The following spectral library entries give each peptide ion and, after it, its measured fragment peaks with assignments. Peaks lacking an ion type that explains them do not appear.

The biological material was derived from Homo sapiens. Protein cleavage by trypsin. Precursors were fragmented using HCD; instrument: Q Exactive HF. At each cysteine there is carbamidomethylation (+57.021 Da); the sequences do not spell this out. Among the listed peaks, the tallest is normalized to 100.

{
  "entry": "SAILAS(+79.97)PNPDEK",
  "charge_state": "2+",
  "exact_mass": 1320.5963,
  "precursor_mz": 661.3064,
  "peak_list": [[839.392, 100, "y8-98"], [699.330, 76, "y6"], [272.161, 75, "b3"], [937.364, 50, "y8"], [952.471, 49, "y9-98"], [129.103, 46, "y1-18"], [488.235, 45, "y4"], [1050.450, 44, "y9"], [768.351, 38, "y7-98"], [525.729, 30, "y9(2+)"], [159.077, 29, "b2"], [866.329, 27, "y7"], [147.113, 25, "y1"], [385.245, 24, "b4"], [131.082, 22, "a2"]]
}
ID confidence: secure